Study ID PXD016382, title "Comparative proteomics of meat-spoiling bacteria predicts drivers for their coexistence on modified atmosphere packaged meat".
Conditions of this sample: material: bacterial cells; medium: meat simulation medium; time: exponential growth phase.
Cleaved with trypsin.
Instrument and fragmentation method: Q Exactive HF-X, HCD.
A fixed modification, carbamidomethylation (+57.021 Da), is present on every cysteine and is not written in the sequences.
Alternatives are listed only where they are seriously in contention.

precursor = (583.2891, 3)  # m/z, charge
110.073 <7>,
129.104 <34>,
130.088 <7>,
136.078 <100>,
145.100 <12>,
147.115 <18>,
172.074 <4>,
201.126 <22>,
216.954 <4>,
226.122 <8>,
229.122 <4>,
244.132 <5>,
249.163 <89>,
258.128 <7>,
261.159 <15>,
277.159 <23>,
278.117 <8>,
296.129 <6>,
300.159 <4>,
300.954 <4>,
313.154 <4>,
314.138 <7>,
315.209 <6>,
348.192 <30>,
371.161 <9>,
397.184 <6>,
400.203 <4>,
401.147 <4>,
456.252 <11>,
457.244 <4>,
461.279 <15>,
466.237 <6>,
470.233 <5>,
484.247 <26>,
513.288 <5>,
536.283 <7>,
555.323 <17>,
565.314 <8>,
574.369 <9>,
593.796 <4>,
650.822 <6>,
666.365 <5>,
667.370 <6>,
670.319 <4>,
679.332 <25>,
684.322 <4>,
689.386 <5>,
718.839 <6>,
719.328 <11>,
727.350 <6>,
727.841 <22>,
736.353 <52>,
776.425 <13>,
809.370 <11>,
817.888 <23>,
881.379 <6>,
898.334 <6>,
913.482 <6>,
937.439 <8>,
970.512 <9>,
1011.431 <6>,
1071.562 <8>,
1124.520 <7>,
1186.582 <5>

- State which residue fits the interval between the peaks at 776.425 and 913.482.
  The distance between the peaks is 137.057, which fits the residue mass of histidine (H), 137.059.

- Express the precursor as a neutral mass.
  Computed: 1746.845 Da. Method: (m/z − 1.00728) × 3.

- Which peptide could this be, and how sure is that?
  IYNGNDTGHSDILSNK (99%)

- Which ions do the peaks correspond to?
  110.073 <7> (immonium H),
129.104 <34> (y1-H2O),
130.088 <7> (y1-NH3),
136.078 <100> (immonium Y),
145.100 <12> (?),
147.115 <18> (y1),
172.074 <4> (internal-NG),
201.126 <22> (internal-LS),
216.954 <4> (?),
226.122 <8> (?),
229.122 <4> (internal-DI),
244.132 <5> (y2-NH3),
249.163 <89> (a2),
258.128 <7> (?),
261.159 <15> (y2),
277.159 <23> (b2),
278.117 <8> (internal-YN),
296.129 <6> (?),
300.159 <4> (?),
300.954 <4> (?),
313.154 <4> (?),
314.138 <7> (?),
315.209 <6> (?),
348.192 <30> (y3),
371.161 <9> (?),
397.184 <6> (?),
400.203 <4> (?),
401.147 <4> (internal-NGND),
456.252 <11> (?),
457.244 <4> (y8^2),
461.279 <15> (y4),
466.237 <6> (?),
470.233 <5> (?),
484.247 <26> (?),
513.288 <5> (?),
536.283 <7> (y10^2),
555.323 <17> (?),
565.314 <8> (?),
574.369 <9> (y5),
593.796 <4> (y11^2),
650.822 <6> (y12^2),
666.365 <5> (?),
667.370 <6> (?),
670.319 <4> (y13-H2O^2),
679.332 <25> (y13^2),
684.322 <4> (?),
689.386 <5> (y6),
718.839 <6> (?),
719.328 <11> (?),
727.350 <6> (y14-H2O^2),
727.841 <22> (y14-NH3^2),
736.353 <52> (y14^2),
776.425 <13> (y7),
809.370 <11> (y15-NH3^2),
817.888 <23> (y15^2),
881.379 <6> (?),
898.334 <6> (?),
913.482 <6> (y8),
937.439 <8> (?),
970.512 <9> (y9),
1011.431 <6> (?),
1071.562 <8> (y10),
1124.520 <7> (?),
1186.582 <5> (y11)

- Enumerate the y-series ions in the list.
  y1, y2, y3, y4, y5, y6, y7, y8, y9, y10, y11, y12, y13, y14 and y15.

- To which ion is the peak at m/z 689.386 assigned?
  That's y6 at m/z 689.386, in other words the last 6 residues (DILSNK), charge 1+.